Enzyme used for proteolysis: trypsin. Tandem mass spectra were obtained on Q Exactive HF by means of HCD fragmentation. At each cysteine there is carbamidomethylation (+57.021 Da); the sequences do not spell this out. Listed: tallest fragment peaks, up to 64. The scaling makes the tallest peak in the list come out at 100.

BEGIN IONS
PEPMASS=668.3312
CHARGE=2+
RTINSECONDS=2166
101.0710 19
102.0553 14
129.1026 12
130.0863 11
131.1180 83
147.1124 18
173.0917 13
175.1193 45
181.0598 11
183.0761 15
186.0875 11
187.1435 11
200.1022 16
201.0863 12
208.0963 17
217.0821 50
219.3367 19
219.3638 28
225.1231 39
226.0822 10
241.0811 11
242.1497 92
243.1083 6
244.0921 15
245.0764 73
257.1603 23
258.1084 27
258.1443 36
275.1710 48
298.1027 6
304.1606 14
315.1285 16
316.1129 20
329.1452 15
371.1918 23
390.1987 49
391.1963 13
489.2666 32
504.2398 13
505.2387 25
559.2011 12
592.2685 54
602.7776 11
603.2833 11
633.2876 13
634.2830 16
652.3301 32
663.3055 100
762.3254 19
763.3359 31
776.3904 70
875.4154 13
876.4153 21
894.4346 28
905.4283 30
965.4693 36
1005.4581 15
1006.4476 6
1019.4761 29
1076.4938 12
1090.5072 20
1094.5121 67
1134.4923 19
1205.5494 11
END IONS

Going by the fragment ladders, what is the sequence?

Neutral precursor mass: 1334.648 Da, from m/z 668.3312 at charge 2+.

In the y series, reading runs from the C-terminus and begins at water plus a proton (19.018):
y1 147.1124: +128.0946 = K
y2 275.1710: +128.0586 = Q
y3 390.1987: +115.0277 = D
y4 489.2666: +99.0679 = V
y5 652.3301: +163.0635 = Y
y7 894.4346: +242.1045 = a mass that would fit N + Q
y8 965.4693: +71.0347 = A
y9 1094.5121: +129.0428 = E
Delta mass, final y ion to intact peptide (MH+): 241.14 = a mass that would fit L/I + Q

From a start of one proton (1.007), the b ions read from the N-terminal end:
b2 242.1497: +241.1424 = a mass that would fit L/I + Q
b3 371.1918: +129.0421 = E

The steps fix {241.1424}EA{242.1045}YVDQK, where a mass stands for residues that they leave open.

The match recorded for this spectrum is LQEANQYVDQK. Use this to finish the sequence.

241.1424 = LQ (calculated 241.143)
242.1045 = NQ (calculated 242.102)
Total: 1334.647 Da calculated, 1334.648 Da from the precursor.

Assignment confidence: 99%
Ion assignments: imm(Q) (101.0710), imm(E) (102.0553), y1-H2O (129.1026), y1-NH3 (130.0863), y1 (147.1124), b2-NH3 (225.1231), b2 (242.1497), y2-H2O (257.1603), y2-NH3 (258.1443), y2 (275.1710), internal EAN (315.1285), internal QEA (329.1452), b3 (371.1918), y3 (390.1987), y4 (489.2666), y10-H2O²⁺ (602.7776), y10-H2O²⁺+i (603.2833), y5 (652.3301), y7-H2O (876.4153), y7 (894.4346), y8 (965.4693), y9-H2O (1076.4938), y9 (1094.5121), y10-NH3 (1205.5494)
Probable second peptide in the scan: DEANELASNTDR (2+), giving y1 (175.1193), b2 (245.0764), b3 (316.1129), y3 (391.1963), y4 (505.2387), b5 (559.2011), y5 (592.2685), y6 (663.3055), y7 (776.3904), y8 (905.4283), y9 (1019.4761), y10 (1090.5072)